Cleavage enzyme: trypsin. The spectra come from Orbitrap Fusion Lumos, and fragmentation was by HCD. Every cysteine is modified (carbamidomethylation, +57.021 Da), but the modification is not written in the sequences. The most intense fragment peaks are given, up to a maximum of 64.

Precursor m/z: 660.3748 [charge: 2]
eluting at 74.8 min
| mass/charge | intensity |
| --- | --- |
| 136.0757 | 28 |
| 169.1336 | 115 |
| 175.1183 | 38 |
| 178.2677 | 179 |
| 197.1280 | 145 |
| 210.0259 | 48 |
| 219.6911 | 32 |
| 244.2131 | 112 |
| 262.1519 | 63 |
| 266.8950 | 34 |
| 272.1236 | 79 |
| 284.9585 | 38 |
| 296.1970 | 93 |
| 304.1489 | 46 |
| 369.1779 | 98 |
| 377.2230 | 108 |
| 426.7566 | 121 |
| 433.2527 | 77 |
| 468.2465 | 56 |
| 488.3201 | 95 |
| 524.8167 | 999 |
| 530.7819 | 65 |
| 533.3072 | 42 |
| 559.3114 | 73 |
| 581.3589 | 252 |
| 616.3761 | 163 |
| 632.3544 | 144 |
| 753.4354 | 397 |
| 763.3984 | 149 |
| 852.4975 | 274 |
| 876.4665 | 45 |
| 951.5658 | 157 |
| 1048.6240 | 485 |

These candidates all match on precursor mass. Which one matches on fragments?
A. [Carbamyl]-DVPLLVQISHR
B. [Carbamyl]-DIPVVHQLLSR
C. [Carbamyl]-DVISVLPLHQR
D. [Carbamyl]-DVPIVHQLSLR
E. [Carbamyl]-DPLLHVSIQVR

The answer is [Carbamyl]-DIPVVHQLLSR, option B.

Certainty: 0.85
Ion assignments:
175.1183 y(1)
262.1519 y(2)
488.3201 y(4)
616.3761 y(5)
753.4354 y(6)
377.2230 y(6)^2
852.4975 y(7)
426.7566 y(7)^2
951.5658 y(8)
1048.6240 y(9)
524.8167 y(9)^2
581.3589 y(10)^2
272.1236 b(2)
369.1779 b(3)
468.2465 b(4)
169.1336 internal PV-28
197.1280 internal PV
296.1970 internal PVV
433.2527 internal PVVH